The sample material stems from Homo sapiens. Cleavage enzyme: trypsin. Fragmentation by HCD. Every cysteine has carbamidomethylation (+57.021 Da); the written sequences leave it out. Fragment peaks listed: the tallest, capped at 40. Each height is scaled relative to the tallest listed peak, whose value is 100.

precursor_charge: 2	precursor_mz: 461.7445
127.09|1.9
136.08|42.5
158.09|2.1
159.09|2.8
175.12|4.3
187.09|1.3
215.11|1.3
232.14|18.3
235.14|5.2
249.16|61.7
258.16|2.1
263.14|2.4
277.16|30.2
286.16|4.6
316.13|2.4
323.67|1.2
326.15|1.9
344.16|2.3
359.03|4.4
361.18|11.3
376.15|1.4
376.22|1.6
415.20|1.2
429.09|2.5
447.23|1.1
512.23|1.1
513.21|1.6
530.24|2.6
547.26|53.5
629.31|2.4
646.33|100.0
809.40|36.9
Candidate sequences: {"IYVWQ[Deamidated]GR": "almost certain"}
Formula: C44H63N11O11
Calculated monoisotopic mass: 921.4709 Da
Error: +3.9 ppm
Intensity explained: 96%
Bond coverage: 6 of 6
Measured neutral mass: 921.474 Da
Peak assignments:
127.09|1.9 <?>
136.08|42.5 <imm Y>
158.09|2.1 <y(1)-NH3>
159.09|2.8 <imm W>
175.12|4.3 <y(1)>
187.09|1.3 <?>
215.11|1.3 <y(2)-NH3>
232.14|18.3 <y(2)>
235.14|5.2 <internal YV-CO>
249.16|61.7 <a(2)>
258.16|2.1 <internal VW-CO>
263.14|2.4 <internal YV>
277.16|30.2 <b(2)>
286.16|4.6 <internal VW>
316.13|2.4 <internal WQ[Deamidated]>
323.67|1.2 <y(5)(2+)>
326.15|1.9 <?>
344.16|2.3 <y(3)-NH3>
359.03|4.4 <?>
361.18|11.3 <y(3)>
376.15|1.4 <?>
376.22|1.6 <b(3)>
415.20|1.2 <internal VWQ[Deamidated]>
429.09|2.5 <?>
447.23|1.1 <?>
512.23|1.1 <?>
513.21|1.6 <?>
530.24|2.6 <y(4)-NH3>
547.26|53.5 <y(4)>
629.31|2.4 <y(5)-NH3>
646.33|100.0 <y(5)>
809.40|36.9 <y(6)>